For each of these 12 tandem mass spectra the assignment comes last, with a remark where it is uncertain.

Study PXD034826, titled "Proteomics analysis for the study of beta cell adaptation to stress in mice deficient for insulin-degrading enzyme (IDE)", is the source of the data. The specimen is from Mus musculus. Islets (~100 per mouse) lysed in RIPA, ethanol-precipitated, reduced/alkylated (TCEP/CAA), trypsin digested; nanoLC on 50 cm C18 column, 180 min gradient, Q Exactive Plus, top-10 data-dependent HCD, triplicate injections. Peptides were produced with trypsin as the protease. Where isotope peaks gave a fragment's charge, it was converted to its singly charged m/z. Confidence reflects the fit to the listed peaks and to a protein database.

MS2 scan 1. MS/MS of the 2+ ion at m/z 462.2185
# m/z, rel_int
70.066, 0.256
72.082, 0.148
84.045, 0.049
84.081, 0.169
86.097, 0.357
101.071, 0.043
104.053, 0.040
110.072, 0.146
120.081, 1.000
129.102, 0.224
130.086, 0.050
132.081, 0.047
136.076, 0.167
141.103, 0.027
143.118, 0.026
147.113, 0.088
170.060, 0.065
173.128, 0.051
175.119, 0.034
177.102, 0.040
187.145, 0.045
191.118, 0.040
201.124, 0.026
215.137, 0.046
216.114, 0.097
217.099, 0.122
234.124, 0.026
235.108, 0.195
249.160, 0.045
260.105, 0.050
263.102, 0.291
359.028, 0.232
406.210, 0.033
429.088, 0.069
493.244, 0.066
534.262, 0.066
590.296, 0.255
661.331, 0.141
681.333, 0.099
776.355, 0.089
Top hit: FDAPSC(cam)VK
Assignment confidence: 0.99
Bonds covered: 6 of 7 | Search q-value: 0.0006 | Order not fixed by the main ion series: C6-V7
Peak labels: 147.113 (y(1)) | 406.210 (y(3)) | 493.244 (y(4)) | 590.296 (y(5)) | 661.331 (y(6)) | 776.355 (y(7)) | 263.102 (b(2)) | 129.102 (y(1)-H2O) | 130.086 (y(1)-NH3) | 235.108 (a(2)) | 260.105 (internal C(cam)V) | 70.066 (imm P) | 72.082 (imm V) | 84.081 (imm K-NH3) | 120.081 (imm F)

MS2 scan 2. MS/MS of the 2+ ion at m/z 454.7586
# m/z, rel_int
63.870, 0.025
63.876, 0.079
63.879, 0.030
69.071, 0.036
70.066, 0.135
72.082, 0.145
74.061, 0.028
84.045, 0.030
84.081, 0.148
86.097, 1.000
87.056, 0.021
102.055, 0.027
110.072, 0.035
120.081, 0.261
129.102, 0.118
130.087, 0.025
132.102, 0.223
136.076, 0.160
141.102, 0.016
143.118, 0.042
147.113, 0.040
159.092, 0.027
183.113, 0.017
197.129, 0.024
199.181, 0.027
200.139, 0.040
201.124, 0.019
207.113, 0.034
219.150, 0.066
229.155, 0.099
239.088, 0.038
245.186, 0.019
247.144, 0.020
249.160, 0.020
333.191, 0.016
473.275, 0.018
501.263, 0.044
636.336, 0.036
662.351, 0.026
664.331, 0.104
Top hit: KSDGIYII
Assignment confidence: 0.45
Peak labels: 132.102 (y(1)) | 245.186 (y(2)) | 501.263 (b(5)) | 664.331 (b(6)) | 473.275 (a(5)) | 636.336 (a(6)) | 84.081 (imm K-NH3) | 86.097 (imm L/I) | 136.076 (imm Y)

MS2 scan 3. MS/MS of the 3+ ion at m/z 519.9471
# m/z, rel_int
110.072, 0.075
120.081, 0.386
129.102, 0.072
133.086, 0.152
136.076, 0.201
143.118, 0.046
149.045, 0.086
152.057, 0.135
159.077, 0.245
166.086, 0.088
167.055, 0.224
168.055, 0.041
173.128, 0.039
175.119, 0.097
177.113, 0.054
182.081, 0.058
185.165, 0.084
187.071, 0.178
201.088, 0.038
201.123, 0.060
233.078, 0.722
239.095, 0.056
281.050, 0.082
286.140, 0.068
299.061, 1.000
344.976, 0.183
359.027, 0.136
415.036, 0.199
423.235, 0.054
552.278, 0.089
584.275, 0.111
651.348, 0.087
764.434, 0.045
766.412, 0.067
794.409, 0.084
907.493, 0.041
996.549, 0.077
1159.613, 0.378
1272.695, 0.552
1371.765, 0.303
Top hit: unknown

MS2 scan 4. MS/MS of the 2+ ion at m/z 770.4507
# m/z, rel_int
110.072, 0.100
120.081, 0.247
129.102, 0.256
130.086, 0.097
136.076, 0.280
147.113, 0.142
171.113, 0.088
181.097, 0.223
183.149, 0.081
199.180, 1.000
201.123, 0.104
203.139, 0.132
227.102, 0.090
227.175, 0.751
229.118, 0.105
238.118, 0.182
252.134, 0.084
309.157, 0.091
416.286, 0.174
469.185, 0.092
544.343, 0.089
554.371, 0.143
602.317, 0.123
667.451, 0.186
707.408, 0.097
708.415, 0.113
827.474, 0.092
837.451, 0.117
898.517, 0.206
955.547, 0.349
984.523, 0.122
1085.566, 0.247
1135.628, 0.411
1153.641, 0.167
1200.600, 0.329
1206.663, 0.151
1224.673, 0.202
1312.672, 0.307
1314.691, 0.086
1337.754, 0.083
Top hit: KGLIAAIC(cam)AGPTALLA
Assignment confidence: 0.99
Bonds covered: 8 of 15 | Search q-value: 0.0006 | Order not fixed by the main ion series: K1-A6, P11-T12, L15-A16
Peak labels: 203.139 (y(2)) | 554.371 (b(6)) | 667.451 (b(7)) | 827.474 (b(8)) | 898.517 (b(9)) | 955.547 (b(10)) | 1153.641 (b(12)) | 1224.673 (b(13)) | 1337.754 (b(14)) | 1135.628 (b(12)-H2O) | 1206.663 (b(13)-H2O)

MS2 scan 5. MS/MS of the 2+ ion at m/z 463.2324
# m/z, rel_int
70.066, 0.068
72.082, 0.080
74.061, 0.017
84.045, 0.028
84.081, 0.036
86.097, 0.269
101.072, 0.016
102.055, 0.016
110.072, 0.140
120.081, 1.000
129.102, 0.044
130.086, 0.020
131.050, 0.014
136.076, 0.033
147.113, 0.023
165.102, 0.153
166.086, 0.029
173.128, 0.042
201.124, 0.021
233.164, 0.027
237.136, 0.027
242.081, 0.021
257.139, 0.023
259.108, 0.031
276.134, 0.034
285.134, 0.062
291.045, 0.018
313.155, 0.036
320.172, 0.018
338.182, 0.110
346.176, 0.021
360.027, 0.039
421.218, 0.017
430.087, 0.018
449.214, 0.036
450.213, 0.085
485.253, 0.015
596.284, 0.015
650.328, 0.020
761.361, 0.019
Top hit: FQTVHFF
Assignment confidence: 0.50
Peak labels: 166.086 (y(1)) | 313.155 (y(2)) | 450.213 (y(3)) | 650.328 (y(5)) | 276.134 (b(2)) | 761.361 (y(6)-NH3) | 259.108 (b(2)-NH3) | 596.284 (b(5)-NH3) | 173.128 (internal TV-CO) | 201.124 (internal TV) | 237.136 (internal VH) | 257.139 (internal HF-CO) | 285.134 (internal HF) | 320.172 (internal TVH-H2O) | 338.182 (internal TVH) | 485.253 (internal TVHF) | 72.082 (imm V) | 74.061 (imm T) | 84.045 (imm Q-NH3) | 101.072 (imm Q) | 110.072 (imm H) | 120.081 (imm F)

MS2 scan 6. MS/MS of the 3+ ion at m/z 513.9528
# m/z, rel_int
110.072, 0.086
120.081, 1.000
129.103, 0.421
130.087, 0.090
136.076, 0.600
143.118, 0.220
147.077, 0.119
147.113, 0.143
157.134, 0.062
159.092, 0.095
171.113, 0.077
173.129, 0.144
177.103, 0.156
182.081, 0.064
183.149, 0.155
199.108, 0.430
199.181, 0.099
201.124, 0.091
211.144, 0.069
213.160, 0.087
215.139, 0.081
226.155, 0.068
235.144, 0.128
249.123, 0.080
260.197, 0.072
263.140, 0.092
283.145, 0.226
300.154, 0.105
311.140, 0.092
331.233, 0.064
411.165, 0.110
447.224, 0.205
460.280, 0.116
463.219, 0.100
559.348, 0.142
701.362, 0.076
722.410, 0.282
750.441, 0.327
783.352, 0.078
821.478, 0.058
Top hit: (cam)-VKDFATVYVEAIK
Assignment confidence: 0.45
Runners-up: VKD(cam)FATVYVEAIK - 0.15
The fragments leave the site open.
Peak labels for the first candidate: 147.113 (y(1)) | 260.197 (y(2)) | 331.233 (y(3)) | 460.280 (y(4)) | 559.348 (y(5)) | 722.410 (y(6)) | 821.478 (y(7)) | 130.087 (y(1)-NH3) | 701.362 (b(6)-H2O) | 129.103 (a(1)) | 173.129 (internal TV-CO) | 201.124 (internal TV) | 235.144 (internal VY-CO) | 263.140 (internal VY) | 300.154 (internal VEA) | 463.219 (internal YVEA) | 120.081 (imm F) | 136.076 (imm Y)

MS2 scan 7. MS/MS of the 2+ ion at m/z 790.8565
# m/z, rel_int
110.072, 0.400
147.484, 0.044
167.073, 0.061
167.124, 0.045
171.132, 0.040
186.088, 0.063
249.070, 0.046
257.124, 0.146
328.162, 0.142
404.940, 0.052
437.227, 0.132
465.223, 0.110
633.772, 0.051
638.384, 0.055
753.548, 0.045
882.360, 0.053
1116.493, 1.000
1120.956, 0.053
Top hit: (cam)-GAAAHPDSEEQQQR
Assignment confidence: 0.40
Peak labels: 1116.493 (y(9)) | 186.088 (b(2)) | 257.124 (b(3)) | 328.162 (b(4)) | 465.223 (b(5)) | 437.227 (a(5)) | 110.072 (imm H)

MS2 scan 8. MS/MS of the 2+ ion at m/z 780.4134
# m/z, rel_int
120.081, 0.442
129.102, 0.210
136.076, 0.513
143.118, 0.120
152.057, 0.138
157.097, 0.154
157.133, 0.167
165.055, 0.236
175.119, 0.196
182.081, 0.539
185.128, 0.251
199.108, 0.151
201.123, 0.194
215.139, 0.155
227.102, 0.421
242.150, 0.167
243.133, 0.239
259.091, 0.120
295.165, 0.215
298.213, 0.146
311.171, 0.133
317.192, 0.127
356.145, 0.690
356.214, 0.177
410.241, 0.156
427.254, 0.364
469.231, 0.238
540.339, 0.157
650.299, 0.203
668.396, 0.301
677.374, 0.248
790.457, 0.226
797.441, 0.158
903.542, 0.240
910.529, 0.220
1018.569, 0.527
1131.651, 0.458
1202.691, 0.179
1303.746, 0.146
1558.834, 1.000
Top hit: ALLELQLEPEELY
Assignment confidence: 0.50
Runners-up: ALLELQLEPEEIY - 0.50
I/L variants: identical fragment masses.
Peak labels for the first candidate: 182.081 (y(1)) | 295.165 (y(2)) | 650.299 (y(5)) | 185.128 (b(2)) | 298.213 (b(3)) | 427.254 (b(4)) | 540.339 (b(5)) | 668.396 (b(6)) | 910.529 (b(8)) | 157.133 (a(2)) | 356.145 (internal EPE) | 469.231 (internal LEPE) | 136.076 (imm Y)

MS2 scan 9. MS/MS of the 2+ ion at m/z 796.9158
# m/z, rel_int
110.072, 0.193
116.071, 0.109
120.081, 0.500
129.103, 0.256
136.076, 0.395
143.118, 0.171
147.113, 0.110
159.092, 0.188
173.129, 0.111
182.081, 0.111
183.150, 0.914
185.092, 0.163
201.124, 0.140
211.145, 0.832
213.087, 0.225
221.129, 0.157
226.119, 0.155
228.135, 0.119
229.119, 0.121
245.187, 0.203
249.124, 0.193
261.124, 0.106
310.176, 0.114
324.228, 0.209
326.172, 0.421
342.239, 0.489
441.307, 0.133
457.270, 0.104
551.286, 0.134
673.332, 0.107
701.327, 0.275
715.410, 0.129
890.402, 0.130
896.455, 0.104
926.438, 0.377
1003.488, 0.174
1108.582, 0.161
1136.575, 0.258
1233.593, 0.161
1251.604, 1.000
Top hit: FTISDHPQPIDPLL
Assignment confidence: 0.85
Bonds covered: 6 of 13 | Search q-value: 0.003 | Order not fixed by the main ion series: F1-T2, I3-H6, P7-Q8, P9-I10
Peak labels: 245.187 (y(2)) | 342.239 (y(3)) | 457.270 (y(4)) | 249.124 (b(2)) | 701.327 (b(6)) | 926.438 (b(8)) | 1136.575 (b(10)) | 1251.604 (b(11)) | 324.228 (y(3)-H2O) | 1233.593 (b(11)-H2O) | 221.129 (a(2)) | 673.332 (a(6)) | 1108.582 (a(10)) | 326.172 (internal PID) | 551.286 (internal PQPID) | 110.072 (imm H) | 120.081 (imm F)

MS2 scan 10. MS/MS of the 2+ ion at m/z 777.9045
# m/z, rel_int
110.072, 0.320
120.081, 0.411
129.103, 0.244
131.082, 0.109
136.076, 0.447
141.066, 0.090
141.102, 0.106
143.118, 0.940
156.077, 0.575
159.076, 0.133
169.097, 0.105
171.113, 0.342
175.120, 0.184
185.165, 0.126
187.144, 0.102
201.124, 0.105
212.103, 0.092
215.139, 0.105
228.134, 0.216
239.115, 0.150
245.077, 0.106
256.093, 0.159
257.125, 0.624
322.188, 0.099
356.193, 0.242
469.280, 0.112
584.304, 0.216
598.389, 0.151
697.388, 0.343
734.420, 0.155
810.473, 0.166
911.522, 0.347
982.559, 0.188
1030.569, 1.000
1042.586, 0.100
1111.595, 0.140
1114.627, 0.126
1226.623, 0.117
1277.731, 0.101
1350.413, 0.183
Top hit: GIGTDEATIIDIVTH
Assignment confidence: 0.99
Bonds covered: 13 of 14 | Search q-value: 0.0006 | Order not fixed by the main ion series: G1-I2
Peak labels: 156.077 (y(1)) | 257.125 (y(2)) | 356.193 (y(3)) | 469.280 (y(4)) | 584.304 (y(5)) | 697.388 (y(6)) | 810.473 (y(7)) | 911.522 (y(8)) | 982.559 (y(9)) | 1111.595 (y(10)) | 1226.623 (y(11)) | 171.113 (b(2)) | 228.134 (b(3)) | 239.115 (y(2)-H2O) | 143.118 (a(2)) | 131.082 (internal GT-CO) | 141.066 (internal GT-H2O) | 159.076 (internal GT) | 187.144 (internal TI-CO) | 201.124 (internal VT) | 215.139 (internal TI) | 245.077 (internal DE) | 110.072 (imm H)

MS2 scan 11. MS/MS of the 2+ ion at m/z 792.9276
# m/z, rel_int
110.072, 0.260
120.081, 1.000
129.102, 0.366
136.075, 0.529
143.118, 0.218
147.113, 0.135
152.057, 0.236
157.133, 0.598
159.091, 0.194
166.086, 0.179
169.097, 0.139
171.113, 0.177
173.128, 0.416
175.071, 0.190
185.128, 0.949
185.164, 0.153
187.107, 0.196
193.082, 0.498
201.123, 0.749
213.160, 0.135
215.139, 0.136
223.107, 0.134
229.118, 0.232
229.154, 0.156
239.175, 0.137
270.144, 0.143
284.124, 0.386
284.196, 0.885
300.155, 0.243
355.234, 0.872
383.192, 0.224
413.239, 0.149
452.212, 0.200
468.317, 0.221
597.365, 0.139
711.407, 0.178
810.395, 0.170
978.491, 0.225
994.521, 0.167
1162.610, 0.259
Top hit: AIVAIENPADVSVISS
Assignment confidence: 0.99
Bonds covered: 8 of 15 | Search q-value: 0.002 | Order not fixed by the main ion series: A1-I2, P8-D10, V11-I14
Peak labels: 193.082 (y(2)) | 185.128 (b(2)) | 284.196 (b(3)) | 355.234 (b(4)) | 468.317 (b(5)) | 597.365 (b(6)) | 711.407 (b(7)) | 994.521 (b(10)) | 175.071 (y(2)-H2O) | 1162.610 (b(12)-H2O) | 157.133 (a(2)) | 284.124 (internal PAD) | 383.192 (internal PADV) | 413.239 (internal VAIE)

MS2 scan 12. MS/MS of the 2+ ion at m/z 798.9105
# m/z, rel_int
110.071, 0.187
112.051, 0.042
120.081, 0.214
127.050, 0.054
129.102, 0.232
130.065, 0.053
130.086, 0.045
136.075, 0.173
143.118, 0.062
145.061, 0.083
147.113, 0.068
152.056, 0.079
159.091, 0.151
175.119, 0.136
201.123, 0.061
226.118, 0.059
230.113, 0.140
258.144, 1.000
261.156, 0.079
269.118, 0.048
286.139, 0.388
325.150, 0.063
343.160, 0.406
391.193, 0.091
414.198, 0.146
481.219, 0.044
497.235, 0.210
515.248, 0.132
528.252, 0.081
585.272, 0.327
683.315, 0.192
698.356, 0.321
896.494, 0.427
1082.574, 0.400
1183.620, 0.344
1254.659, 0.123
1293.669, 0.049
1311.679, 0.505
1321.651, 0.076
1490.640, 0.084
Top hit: (cam)-DLGATWVVLGHSER
Assignment confidence: 0.65
Runners-up: D(cam)LGATWVVLGHSER - 0.05
The fragments leave the site open.
Peak labels for the first candidate: 175.119 (y(1)) | 391.193 (y(3)) | 528.252 (y(4)) | 585.272 (y(5)) | 698.356 (y(6)) | 896.494 (y(8)) | 1082.574 (y(9)) | 1183.620 (y(10)) | 1254.659 (y(11)) | 1311.679 (y(12)) | 286.139 (b(2)) | 343.160 (b(3)) | 414.198 (b(4)) | 515.248 (b(5)) | 1293.669 (b(12)) | 325.150 (b(3)-H2O) | 497.235 (b(5)-H2O) | 683.315 (b(6)-H2O) | 145.061 (a(1)) | 258.144 (a(2)) | 230.113 (internal GAT) | 110.071 (imm H) | 159.091 (imm W)